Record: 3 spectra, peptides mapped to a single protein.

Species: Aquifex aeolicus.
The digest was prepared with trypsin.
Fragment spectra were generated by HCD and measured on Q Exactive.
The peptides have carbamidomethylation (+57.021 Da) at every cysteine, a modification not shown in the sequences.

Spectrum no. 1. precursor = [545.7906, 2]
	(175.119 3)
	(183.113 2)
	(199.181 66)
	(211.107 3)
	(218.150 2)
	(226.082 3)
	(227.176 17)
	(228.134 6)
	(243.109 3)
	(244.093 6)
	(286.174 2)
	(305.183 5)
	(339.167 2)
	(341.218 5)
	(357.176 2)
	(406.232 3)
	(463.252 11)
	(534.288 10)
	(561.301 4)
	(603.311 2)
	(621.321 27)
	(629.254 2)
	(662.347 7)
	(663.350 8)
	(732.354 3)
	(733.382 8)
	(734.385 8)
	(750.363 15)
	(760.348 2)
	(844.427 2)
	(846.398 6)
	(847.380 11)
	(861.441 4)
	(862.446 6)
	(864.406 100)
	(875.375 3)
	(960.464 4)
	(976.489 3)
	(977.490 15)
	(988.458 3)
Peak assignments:
mz,ion
199.181,a2
218.150,y2
226.082,internal NE-18
227.176,b2
244.093,internal NE
305.183,y3
339.167,internal INE-18
341.218,b3
357.176,internal INE
406.232,y4
463.252,y5
534.288,y6
603.311,y7-18
621.321,y7
732.354,y8-18
750.363,y8
846.398,y9-18
847.380,y9-17
864.406,y9
960.464,y10-17
977.490,y10
Best hit: IINESAGTSAK
Match confidence: near certain
Another precursor seems to contribute: INQATGTVER, charge 2, m/z 544.79; its peaks: y1 175.119, b2 228.134, y5 561.301, y6 662.347, y7 733.382, y8 861.441

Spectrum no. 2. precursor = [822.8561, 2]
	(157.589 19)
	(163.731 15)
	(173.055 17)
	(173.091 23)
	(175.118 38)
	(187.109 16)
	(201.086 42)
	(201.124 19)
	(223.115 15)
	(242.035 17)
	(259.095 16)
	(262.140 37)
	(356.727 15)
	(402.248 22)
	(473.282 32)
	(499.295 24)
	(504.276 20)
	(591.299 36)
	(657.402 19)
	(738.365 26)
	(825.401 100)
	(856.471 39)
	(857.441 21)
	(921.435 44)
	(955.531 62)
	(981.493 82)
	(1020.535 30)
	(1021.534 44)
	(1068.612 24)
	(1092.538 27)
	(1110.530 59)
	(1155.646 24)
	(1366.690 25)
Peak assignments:
mz,ion
173.055,b2
262.140,y2
504.276,y4
591.299,y5
738.365,y6
825.401,y7
981.493,y9
1092.538,y10-18
1110.530,y10
Best hit: DGSQM[Oxidation]EGVSFSLEDK
Match confidence: near certain

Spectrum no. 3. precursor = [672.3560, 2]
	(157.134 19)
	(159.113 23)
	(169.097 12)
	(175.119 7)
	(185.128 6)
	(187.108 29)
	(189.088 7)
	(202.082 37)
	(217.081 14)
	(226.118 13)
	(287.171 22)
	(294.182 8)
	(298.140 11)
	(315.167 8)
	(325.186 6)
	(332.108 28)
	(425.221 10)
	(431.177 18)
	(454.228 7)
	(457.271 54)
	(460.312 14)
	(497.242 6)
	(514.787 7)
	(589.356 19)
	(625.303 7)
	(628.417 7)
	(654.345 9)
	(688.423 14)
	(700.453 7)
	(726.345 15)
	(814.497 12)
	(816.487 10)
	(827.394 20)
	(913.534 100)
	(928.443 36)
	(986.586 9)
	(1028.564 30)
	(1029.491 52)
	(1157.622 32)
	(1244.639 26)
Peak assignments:
mz,ion
159.113,a2
169.097,b2-18
187.108,b2
189.088,internal SE-28
217.081,internal SE
226.118,internal PQ
298.140,b3-18
325.186,internal PQV
332.108,internal SED
431.177,b4
454.228,internal PQVE
457.271,y8^2
460.312,y4
514.787,y9^2
589.356,y5
654.345,internal PQVESL
688.423,y6
816.487,y7
913.534,y8
1028.564,y9
1244.639,y11
Best hit: VSEDPQVESLIK
Match confidence: near certain
Another precursor seems to contribute: SGGLTTTTAEMFK, charge 2, m/z 672.33; its peaks: b3 202.082, y2 294.182, b4 315.167, y3 425.221, y5 625.303, y6 726.345, y7 827.394, y8 928.443, y9 1029.491

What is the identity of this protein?
(R)-citramalate synthase (cimA, O66682).

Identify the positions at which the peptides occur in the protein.
DGSQMEGVSFSLEDK (14-28), VSEDPQVESLIK (84-95), IINESAGTSAK (470-480).

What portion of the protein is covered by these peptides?
Together they cover 38 out of 528 residues (7%).